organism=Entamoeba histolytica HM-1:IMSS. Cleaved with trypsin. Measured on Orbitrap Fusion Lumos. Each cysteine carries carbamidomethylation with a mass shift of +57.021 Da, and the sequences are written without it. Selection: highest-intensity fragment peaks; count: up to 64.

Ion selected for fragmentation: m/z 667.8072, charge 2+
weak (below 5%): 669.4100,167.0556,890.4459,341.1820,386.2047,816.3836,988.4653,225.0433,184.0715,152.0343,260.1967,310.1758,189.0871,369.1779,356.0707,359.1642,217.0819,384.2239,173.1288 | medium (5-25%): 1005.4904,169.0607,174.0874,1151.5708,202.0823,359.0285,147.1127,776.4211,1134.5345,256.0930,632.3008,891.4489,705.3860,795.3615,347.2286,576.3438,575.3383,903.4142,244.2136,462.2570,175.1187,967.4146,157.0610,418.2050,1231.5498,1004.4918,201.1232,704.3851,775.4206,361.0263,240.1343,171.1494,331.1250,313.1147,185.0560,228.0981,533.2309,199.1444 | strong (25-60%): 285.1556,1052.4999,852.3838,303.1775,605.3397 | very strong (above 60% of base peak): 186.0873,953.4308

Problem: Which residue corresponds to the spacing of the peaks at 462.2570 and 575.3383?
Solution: Observed difference: 113.0813. Matching residue: leucine or isoleucine (L/I). Residue mass: 113.0841.

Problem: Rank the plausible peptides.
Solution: {"NSENDAEIDSLK": "very high, 99%"}

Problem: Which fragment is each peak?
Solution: 147.1127 = y_1, 174.0874 = a_2, 184.0715 = b_2-18, 185.0560 = b_2-17, 202.0823 = b_2, 260.1967 = y_2, 313.1147 = b_3-18, 331.1250 = b_3, 347.2286 = y_3, 462.2570 = y_4, 575.3383 = y_5, 704.3851 = y_6, 775.4206 = y_7, 890.4459 = y_8, 1004.4918 = y_9

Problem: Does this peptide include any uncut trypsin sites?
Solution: None.

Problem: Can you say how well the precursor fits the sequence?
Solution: Theoretical m/z 667.8072; mass error +0.1 ppm.

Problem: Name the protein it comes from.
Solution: Myosin heavy chain (EHI_110180, C4LU72), residues 1745 to 1756.